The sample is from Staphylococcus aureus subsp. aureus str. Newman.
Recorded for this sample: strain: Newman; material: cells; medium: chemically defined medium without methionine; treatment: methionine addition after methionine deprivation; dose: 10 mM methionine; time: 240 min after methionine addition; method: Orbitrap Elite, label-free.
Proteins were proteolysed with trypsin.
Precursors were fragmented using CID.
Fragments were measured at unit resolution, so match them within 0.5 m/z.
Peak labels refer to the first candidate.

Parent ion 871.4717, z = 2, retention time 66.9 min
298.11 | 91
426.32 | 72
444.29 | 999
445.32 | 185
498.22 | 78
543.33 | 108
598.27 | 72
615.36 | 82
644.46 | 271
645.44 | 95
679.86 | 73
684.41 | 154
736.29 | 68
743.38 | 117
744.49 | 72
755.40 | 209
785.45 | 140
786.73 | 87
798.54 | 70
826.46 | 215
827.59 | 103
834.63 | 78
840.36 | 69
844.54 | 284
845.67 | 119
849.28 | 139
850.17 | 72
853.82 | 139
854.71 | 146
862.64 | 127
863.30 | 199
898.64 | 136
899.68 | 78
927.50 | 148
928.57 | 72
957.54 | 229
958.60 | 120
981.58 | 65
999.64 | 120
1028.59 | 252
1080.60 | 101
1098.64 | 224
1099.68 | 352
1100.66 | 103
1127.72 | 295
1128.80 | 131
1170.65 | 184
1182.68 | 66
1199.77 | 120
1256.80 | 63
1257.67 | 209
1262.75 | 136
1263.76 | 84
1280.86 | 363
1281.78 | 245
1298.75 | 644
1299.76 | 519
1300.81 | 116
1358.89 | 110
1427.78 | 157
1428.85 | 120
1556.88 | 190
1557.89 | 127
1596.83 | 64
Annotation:
mz,ion
444.29,y4
543.33,y5 +V
644.46,y6 +T
743.38,y7 +V
844.54,y8 +T
957.54,y9 +L
1127.72,y11 +GL
1256.80,y12 +E
1427.78,y14 +GN
1556.88,y15 +E
615.36,b5
785.45,b7 +GL
898.64,b8 +L
999.64,b9 +T
1098.64,b10 +V
1199.77,b11 +T
1298.75,b12 +V
798.54,b15²⁺ +PAE
426.32,y4-H2O
298.11,b2-NH3
598.27,b5-NH3
981.58,b9-H2O
1080.60,b10-H2O
1182.68,b11-NH3
1280.86,b12-H2O
862.64,p-H2O²⁺
445.32,y4 13C
645.44,y6 13C
744.49,y7 13C
845.67,y8 13C
899.68,b8 13C
958.60,y9 13C
1128.80,y11 13C
1281.78,b12-H2O 13C
1299.76,b12 13C
1428.85,y14 13C
1557.89,y15 13C
Suggested sequence: [+57.0215]-KEGNEGLLTVTVPAEK (confidence 60%) / K[+57.0215]EGNEGLLTVTVPAEK (confidence 25%)
Positional isomers that this scan does not fully resolve.
Protein's organism: Staphylococcus aureus